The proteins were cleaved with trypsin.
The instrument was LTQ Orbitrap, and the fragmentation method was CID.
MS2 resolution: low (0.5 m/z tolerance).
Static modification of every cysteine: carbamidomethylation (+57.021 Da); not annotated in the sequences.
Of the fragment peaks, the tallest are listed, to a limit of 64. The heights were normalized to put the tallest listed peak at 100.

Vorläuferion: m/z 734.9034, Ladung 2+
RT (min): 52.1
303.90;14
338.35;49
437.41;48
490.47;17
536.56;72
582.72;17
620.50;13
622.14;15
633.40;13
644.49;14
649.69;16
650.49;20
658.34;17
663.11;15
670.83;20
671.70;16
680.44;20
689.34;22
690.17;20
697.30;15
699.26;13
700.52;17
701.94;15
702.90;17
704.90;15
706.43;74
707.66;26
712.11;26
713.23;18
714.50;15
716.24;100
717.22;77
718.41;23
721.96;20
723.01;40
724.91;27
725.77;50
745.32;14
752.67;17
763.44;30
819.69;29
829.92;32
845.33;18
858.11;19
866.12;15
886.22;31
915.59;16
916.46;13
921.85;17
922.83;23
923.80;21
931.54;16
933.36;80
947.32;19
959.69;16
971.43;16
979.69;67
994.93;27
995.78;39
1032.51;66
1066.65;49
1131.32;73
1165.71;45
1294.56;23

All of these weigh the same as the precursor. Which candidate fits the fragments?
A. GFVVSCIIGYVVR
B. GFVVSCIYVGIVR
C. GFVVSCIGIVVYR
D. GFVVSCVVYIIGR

Option C, GFVVSCIGIVVYR.

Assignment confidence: confident, 99%
Explained peaks: 338.35 (y2); 437.41 (y3); 536.56 (y4); 649.69 (y5); 706.43 (y6); 819.69 (y7); 979.69 (y8); 1066.65 (y9); 1165.71 (y10); 650.49 (b6); 763.44 (b7); 933.36 (b9); 1032.51 (b10); 1294.56 (b12); 745.32 (b7-H2O); 915.59 (b9-H2O); 490.47 (b5 or y8++); 725.77 (p-H2O++)